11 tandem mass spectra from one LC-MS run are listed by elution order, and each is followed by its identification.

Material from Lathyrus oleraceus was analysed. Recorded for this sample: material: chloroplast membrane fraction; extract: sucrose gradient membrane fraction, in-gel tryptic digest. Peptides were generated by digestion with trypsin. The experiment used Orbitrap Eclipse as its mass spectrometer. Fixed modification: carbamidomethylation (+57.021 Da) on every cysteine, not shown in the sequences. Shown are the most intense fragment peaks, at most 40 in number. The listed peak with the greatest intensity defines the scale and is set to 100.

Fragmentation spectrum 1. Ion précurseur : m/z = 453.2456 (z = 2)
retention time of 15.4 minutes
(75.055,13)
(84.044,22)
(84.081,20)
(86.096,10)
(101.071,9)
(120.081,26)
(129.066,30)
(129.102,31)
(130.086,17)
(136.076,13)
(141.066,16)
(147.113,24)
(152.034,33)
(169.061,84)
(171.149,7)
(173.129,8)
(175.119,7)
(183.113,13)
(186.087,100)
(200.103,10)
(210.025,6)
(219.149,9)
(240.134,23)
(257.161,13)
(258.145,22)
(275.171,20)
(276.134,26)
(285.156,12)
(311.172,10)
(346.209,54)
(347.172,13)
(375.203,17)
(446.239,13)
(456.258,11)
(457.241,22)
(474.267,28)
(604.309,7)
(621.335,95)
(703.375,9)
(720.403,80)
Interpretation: GQVFQAQK - high
Mass error: -0.0 ppm; Backbone bonds with an ion: 6 of 7; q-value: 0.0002; Protein match: Protein LUTEIN DEFICIENT 5, chloroplastic (KIW84_033458, A0A9D4XWY2)
Peak assignments: y1 = 147.11, y2 = 275.17, y3 = 346.21, y4 = 474.27, y5 = 621.34, y5(2+) = 311.17, y6 = 720.40, b2 = 186.09, b3 = 285.16, y1-H2O = 129.10, y1-NH3 = 130.09, y2-NH3 = 258.15, y4-H2O = 456.26, y4-NH3 = 457.24, y5-NH3 = 604.31, y6-NH3 = 703.38, b2-NH3 = 169.06, a3 = 257.16, internal QA = 200.10, internal FQ = 276.13, internal FQA = 347.17, internal QVF = 375.20, internal VFQA = 446.24, imm(Q-NH3) = 84.04, imm(K-NH3) = 84.08, imm(Q) = 101.07, imm(F) = 120.08

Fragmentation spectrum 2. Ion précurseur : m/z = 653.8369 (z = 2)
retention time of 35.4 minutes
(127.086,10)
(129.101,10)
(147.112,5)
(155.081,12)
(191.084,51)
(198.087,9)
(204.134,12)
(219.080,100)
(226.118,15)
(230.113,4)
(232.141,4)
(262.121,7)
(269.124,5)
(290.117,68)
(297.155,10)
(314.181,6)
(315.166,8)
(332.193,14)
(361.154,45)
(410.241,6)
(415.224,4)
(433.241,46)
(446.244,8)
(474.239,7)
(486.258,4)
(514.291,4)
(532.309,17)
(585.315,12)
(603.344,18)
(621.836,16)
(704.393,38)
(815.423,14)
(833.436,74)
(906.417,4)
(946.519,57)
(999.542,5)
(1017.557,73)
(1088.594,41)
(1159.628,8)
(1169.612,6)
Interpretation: M(ox)AAAIETAVTQGK - high
Mass error: -0.5 ppm; Backbone bonds with an ion: 12 of 12; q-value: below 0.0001
Peak assignments: y1 = 147.11, y2 = 204.13, y3 = 332.19, y4 = 433.24, y5 = 532.31, y6 = 603.34, y7 = 704.39, y8 = 833.44, y9 = 946.52, y10 = 1017.56, y11 = 1088.59, y12 = 1159.63, b2 = 219.08, b3 = 290.12, b4 = 361.15, b5 = 474.24, y1-H2O = 129.10, y3-H2O = 314.18, y3-NH3 = 315.17, y8-H2O = 815.42, y10-H2O = 999.54, b2-CH4SO = 155.08, b3-CH4SO = 226.12, b4-CH4SO = 297.16, b5-CH4SO = 410.24, a2 = 191.08, a3 = 262.12, a5 = 446.24, p-CH4SO(2+) = 621.84, internal TQ = 230.11

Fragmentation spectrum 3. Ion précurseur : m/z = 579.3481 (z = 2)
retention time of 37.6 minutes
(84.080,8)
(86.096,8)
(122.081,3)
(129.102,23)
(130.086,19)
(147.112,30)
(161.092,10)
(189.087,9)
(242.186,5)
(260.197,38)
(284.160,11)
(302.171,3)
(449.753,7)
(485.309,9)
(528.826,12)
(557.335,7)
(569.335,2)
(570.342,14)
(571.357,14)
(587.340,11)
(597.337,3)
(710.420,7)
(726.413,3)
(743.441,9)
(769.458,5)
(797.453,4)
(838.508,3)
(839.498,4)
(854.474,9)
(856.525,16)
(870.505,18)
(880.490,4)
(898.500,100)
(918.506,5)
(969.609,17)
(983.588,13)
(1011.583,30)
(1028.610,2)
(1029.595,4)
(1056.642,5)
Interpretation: TSLLRPTELK - high
Mass error: +0.1 ppm; Backbone bonds with an ion: 8 of 9; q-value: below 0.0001; Protein match: Inactive ATP-dependent zinc metalloprotease FTSHI 5 (KIW84_063900, A0A9D4WB26)
Peak assignments: y1 = 147.11, y2 = 260.20, y5 = 587.34, y6 = 743.44, y7 = 856.53, y8 = 969.61, y8(2+) = 485.31, y9 = 1056.64, y9(2+) = 528.83, b2 = 189.09, b3 = 302.17, b5 = 571.36, b7 = 769.46, b8 = 898.50, b8(2+) = 449.75, b9 = 1011.58, y1-H2O = 129.10, y1-NH3 = 130.09, y2-H2O = 242.19, y5-H2O = 569.34, y6-NH3 = 726.41, y7-H2O = 838.51, y7-NH3 = 839.50, b3-H2O = 284.16, b8-H2O = 880.49, a2 = 161.09, a8 = 870.51, a9 = 983.59, p-H2O(2+) = 570.34, imm(K-NH3) = 84.08, imm(L/I) = 86.10

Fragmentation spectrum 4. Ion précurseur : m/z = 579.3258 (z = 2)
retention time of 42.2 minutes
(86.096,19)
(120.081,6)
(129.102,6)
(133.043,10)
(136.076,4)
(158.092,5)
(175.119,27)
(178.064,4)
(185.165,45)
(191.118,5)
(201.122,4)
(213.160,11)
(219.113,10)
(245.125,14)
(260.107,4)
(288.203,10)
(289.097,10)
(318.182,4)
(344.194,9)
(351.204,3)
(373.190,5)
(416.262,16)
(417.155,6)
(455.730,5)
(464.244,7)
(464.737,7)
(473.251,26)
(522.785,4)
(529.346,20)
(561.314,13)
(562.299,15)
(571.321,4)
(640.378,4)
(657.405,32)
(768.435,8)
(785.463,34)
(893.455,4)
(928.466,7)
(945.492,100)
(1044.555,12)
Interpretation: IVCQQLQLR - high
Mass error: -1.4 ppm; Backbone bonds with an ion: 8 of 8; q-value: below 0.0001; Protein match: Pentatricopeptide repeat-containing protein (KIW84_041768, A0A9D5APR3)
Peak assignments: y1 = 175.12, y2 = 288.20, y3 = 416.26, y4 = 529.35, y5 = 657.41, y6 = 785.46, y7 = 945.49, y7(2+) = 473.25, y8 = 1044.56, y8(2+) = 522.79, b2 = 213.16, b3 = 373.19, y1-NH3 = 158.09, y5-NH3 = 640.38, y6-NH3 = 768.44, y7-NH3 = 928.47, y7-NH3(2+) = 464.74, a2 = 185.17, internal VC = 260.11, internal CQ = 289.10, internal CQQ = 417.16, imm(L/I) = 86.10, imm(C(cam)) = 133.04

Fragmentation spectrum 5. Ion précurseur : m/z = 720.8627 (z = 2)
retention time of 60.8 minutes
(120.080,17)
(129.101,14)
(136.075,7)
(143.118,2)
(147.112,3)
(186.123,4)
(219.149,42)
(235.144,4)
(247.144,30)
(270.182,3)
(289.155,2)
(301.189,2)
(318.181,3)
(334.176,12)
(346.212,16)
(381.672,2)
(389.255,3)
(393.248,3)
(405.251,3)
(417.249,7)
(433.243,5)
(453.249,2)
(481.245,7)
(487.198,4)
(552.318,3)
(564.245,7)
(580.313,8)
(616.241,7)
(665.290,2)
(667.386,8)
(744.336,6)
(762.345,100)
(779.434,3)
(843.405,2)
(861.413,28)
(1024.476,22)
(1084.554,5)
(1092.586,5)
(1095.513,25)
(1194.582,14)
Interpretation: FVVAYVPTCQEK - high
Mass error: -0.7 ppm; Backbone bonds with an ion: 8 of 11; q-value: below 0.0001; Protein match: Peptidase S49 domain-containing protein (KIW84_010733, A0A9D4YPC1)
Peak assignments: y1 = 147.11, y4 = 564.25, y5 = 665.29, y6 = 762.35, y6(2+) = 381.67, y7 = 861.41, y8 = 1024.48, y9 = 1095.51, y10 = 1194.58, b2 = 247.14, b3 = 346.21, b4 = 417.25, b5 = 580.31, y1-H2O = 129.10, y6-H2O = 744.34, y7-H2O = 843.41, a2 = 219.15, a4 = 389.26, a5 = 552.32, internal VVA = 270.18, internal VAY = 334.18, internal VVAY = 433.24, internal PTCQ = 487.20, internal PTCQE = 616.24, imm(F) = 120.08, imm(Y) = 136.08

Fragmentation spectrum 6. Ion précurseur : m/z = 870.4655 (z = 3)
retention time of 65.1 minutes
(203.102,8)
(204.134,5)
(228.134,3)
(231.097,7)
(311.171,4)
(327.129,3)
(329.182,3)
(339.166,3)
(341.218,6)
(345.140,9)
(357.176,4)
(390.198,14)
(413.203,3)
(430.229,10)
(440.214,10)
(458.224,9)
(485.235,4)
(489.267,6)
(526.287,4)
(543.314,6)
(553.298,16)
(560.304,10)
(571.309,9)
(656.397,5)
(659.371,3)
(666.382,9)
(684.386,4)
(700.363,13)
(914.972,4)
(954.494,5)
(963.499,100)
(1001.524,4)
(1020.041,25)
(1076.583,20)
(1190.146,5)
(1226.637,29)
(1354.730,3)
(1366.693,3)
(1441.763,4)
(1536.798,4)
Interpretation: TEGGILLPSTAQSKPQGGEVVAVGEGK - high
Mass error: +1.5 ppm; Backbone bonds with an ion: 15 of 26; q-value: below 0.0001; Protein match: 20 kDa chaperonin, chloroplastic (KIW84_013778, A0A9D5GY82)
Peak assignments: y2 = 204.13, y4 = 390.20, y5 = 489.27, y6 = 560.30, y7 = 659.37, y11 = 1001.52, y13 = 1226.64, y14 = 1354.73, y15 = 1441.76, y19(2+) = 914.97, y20(2+) = 963.50, y21(2+) = 1020.04, y22(2+) = 1076.58, y25(2+) = 1190.15, b2 = 231.10, b4 = 345.14, b5 = 458.22, b6 = 571.31, b7 = 684.39, y20-H2O(2+) = 954.49, b4-H2O = 327.13, b5-H2O = 440.21, b6-H2O = 553.30, b7-H2O = 666.38, a2 = 203.10, a5 = 430.23, a6 = 543.31, a7 = 656.40, internal GGI = 228.13, internal GGIL = 341.22, internal EGGI = 357.18, internal PSTAQ = 485.24

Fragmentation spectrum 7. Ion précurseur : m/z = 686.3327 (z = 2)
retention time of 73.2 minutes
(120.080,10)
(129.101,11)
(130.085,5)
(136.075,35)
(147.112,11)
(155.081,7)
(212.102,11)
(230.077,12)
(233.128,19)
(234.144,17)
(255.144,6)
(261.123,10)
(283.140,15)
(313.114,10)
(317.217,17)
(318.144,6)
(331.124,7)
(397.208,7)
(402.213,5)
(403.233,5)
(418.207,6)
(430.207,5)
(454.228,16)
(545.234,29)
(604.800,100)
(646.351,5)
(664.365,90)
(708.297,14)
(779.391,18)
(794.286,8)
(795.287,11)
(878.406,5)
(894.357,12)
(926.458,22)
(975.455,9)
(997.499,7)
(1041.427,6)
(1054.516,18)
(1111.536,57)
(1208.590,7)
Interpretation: YPGGAFDPLGYSK - high
Mass error: +0.1 ppm; Backbone bonds with an ion: 11 of 12; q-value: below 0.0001
Peak assignments: y1 = 147.11, y2 = 234.14, y3 = 397.21, y4 = 454.23, y6 = 664.37, y7 = 779.39, y8 = 926.46, y9 = 997.50, y10 = 1054.52, y11 = 1111.54, y12 = 1208.59, y12(2+) = 604.80, b2 = 261.12, b3 = 318.14, b7 = 708.30, b10 = 975.46, y1-H2O = 129.10, y1-NH3 = 130.09, y6-H2O = 646.35, a2 = 233.13, internal PG = 155.08, internal PGG = 212.10, internal PGGA = 283.14, internal PGGAF = 430.21, internal PGGAFD = 545.23, imm(F) = 120.08, imm(Y) = 136.08

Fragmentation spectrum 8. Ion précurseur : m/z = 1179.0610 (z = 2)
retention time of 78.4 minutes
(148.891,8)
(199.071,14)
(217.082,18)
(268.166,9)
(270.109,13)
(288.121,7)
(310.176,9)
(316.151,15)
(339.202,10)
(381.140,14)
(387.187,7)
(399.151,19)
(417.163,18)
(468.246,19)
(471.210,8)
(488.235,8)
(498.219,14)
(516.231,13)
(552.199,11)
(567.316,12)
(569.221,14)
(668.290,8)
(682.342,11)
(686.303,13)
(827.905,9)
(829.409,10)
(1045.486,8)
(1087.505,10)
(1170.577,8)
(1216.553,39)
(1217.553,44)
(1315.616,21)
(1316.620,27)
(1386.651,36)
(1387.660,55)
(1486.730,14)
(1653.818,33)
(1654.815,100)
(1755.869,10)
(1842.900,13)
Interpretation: EASEVSTPAVAVGNSEFDVSAYK - high
Mass error: +0.2 ppm; Backbone bonds with an ion: 13 of 22; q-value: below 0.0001; Protein match: Urease accessory protein UreH-like transmembrane domain-containing protein (KIW84_074132, A0A9D5A014)
Peak assignments: y2 = 310.18, y4 = 468.25, y5 = 567.32, y6 = 682.34, y7 = 829.41, y9 = 1045.49, y11 = 1216.55, y12 = 1315.62, y13 = 1386.65, y16 = 1653.82, b3 = 288.12, b4 = 417.16, b5 = 516.23, b3-H2O = 270.11, b4-H2O = 399.15, b5-H2O = 498.22, b7-H2O = 686.30, a5 = 488.24, internal SE-H2O = 199.07, internal SE = 217.08, internal PAV = 268.17, internal SEV = 316.15, internal PAVA = 339.20, internal ASEV = 387.19, y11 13C = 1217.55, y12 13C = 1316.62, y13 13C = 1387.66

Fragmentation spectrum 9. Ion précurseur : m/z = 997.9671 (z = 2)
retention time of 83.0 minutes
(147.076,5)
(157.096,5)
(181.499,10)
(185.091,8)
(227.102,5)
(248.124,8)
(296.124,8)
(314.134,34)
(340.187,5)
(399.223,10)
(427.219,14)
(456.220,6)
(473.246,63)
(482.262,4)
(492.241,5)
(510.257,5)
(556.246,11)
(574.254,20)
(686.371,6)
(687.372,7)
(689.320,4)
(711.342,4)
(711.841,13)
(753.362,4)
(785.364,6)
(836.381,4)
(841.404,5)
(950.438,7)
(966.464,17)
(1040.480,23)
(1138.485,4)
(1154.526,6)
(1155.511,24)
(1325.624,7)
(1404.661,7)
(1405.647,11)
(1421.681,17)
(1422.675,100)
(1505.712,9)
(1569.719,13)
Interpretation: SPEIM(ox)PGINGFFTDPSRN - high
Mass error: -0.4 ppm; Backbone bonds with an ion: 9 of 17; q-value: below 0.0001; Protein match: NADH-ubiquinone reductase complex 1 MLRQ subunit (KIW84_053313, A0A9D4WUG1)
Peak assignments: y4 = 473.25, y6 = 689.32, y7 = 836.38, y9 = 1040.48, y10 = 1154.53, y13 = 1421.68, y13(2+) = 711.34, b2 = 185.09, b3 = 314.13, b4 = 427.22, b5 = 574.25, b8 = 841.40, y4-NH3 = 456.22, y13-NH3 = 1404.66, b3-H2O = 296.12, b5-CH4SO = 510.26, b5-H2O = 556.25, a2 = 157.10, a4 = 399.22, internal PE = 227.10, internal PEI = 340.19

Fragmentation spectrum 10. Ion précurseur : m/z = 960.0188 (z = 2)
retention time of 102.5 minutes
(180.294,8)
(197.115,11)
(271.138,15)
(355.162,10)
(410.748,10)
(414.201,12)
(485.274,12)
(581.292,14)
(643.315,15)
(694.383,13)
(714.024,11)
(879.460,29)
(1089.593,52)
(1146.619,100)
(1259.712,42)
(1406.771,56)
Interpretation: IENGVFLGPIGQLTFEGK - fairly high
Mass error: +1.6 ppm; Backbone bonds with an ion: 8 of 17; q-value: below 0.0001; Protein match: Uncharacterized protein (KIW84_070139, A0A9D4ZU21)
Peak assignments: y5 = 581.29, y6 = 694.38, y8 = 879.46, y10 = 1089.59, y11 = 1146.62, y12 = 1259.71, y13 = 1406.77, b4 = 414.20, b6-NH3 = 643.32

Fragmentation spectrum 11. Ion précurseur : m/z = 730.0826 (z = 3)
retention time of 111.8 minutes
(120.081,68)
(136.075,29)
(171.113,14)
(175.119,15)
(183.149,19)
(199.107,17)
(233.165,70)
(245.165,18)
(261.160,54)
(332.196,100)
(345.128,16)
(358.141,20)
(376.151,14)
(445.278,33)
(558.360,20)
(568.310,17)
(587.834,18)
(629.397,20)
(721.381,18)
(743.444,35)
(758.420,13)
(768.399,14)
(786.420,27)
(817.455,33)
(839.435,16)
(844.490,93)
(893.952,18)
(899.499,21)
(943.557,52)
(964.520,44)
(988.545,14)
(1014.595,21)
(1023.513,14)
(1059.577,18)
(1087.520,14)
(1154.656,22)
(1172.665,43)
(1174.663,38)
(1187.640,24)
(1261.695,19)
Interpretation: LFAVGTGASLVGTAVTNALINAK - fairly high
Mass error: -0.2 ppm; Backbone bonds with an ion: 10 of 22; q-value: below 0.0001; Protein match: Protein RETICULATA-RELATED 4 (KIW84_073881, A0A9D4VSL0)
Peak assignments: y4 = 445.28, y5 = 558.36, y6 = 629.40, y7 = 743.44, y8 = 844.49, y9 = 943.56, y10 = 1014.60, y12 = 1172.67, b2 = 261.16, b3 = 332.20, y12-H2O = 1154.66, b9-H2O = 786.42, b10-H2O = 899.50, a2 = 233.17, internal AV = 171.11, imm(F) = 120.08